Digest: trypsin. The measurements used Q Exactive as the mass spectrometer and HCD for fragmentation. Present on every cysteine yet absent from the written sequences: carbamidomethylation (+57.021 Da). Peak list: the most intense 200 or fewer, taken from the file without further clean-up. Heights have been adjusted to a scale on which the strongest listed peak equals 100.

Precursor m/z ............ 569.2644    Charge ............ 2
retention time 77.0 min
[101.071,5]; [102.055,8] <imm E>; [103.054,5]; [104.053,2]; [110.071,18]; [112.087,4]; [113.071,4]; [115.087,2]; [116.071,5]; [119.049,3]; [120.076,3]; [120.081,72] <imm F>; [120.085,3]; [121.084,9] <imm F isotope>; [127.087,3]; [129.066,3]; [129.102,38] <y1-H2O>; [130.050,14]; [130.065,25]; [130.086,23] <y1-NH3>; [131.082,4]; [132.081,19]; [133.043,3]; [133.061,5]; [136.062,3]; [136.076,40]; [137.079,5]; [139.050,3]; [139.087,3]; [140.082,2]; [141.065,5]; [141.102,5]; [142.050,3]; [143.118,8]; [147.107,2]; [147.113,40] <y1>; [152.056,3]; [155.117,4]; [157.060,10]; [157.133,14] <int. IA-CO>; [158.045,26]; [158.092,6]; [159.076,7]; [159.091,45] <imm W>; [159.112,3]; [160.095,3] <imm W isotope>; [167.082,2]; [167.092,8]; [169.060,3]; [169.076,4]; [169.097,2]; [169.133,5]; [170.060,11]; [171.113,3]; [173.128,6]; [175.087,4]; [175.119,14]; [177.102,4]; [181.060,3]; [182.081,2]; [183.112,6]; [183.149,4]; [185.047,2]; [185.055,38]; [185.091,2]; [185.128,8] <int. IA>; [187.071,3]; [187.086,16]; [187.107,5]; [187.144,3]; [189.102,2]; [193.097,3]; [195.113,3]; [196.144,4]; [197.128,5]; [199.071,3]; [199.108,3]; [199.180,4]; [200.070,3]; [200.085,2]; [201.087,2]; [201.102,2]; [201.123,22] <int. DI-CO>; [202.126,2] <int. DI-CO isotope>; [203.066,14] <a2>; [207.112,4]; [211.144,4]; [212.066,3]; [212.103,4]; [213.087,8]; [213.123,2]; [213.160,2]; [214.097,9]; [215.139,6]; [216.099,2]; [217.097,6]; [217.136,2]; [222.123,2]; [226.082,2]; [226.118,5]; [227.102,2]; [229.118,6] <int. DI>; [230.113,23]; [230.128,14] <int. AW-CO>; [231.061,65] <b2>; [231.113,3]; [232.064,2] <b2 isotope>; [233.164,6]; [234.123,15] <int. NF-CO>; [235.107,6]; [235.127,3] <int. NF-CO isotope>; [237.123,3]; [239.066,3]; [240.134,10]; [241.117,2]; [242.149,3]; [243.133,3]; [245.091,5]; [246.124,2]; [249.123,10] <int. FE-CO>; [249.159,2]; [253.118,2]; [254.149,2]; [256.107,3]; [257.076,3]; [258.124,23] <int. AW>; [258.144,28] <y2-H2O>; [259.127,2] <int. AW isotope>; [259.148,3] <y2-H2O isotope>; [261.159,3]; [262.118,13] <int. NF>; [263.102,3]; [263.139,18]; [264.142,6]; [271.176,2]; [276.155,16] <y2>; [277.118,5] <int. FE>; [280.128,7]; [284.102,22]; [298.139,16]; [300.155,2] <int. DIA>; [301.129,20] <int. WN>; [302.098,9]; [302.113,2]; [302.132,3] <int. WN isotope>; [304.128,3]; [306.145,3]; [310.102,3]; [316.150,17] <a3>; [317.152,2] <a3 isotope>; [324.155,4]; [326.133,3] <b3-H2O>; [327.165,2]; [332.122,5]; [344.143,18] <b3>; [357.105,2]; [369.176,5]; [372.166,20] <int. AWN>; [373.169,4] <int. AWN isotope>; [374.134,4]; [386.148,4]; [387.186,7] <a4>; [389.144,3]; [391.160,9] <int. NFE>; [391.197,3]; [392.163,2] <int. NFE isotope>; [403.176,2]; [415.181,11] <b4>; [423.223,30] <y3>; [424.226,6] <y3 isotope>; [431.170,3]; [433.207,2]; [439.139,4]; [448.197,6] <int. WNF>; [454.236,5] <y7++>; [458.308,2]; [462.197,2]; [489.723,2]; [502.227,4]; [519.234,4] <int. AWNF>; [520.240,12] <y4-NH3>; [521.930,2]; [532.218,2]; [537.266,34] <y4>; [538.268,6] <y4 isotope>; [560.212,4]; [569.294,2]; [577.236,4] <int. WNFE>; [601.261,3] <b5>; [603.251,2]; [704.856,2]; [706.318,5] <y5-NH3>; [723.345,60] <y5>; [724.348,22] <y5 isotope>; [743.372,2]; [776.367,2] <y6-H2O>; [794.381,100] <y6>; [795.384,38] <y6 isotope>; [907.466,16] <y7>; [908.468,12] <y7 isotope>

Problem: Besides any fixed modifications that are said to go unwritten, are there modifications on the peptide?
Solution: Yes: deamidation on N1.

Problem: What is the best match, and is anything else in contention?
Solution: N[+0.9840]DIAWNFEK
Match probability: 98%

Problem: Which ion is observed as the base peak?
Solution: The ion y6 accounts for m/z 794.381: the last 6 residues (AWNFEK), charge 1+.

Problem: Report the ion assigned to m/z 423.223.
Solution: At m/z 423.223: y3, corresponding to the last 3 residues (FEK), charge 1+.

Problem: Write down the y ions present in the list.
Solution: y1, y2, y3, y4, y5, y6 and y7.

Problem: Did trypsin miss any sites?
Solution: Zero missed sites.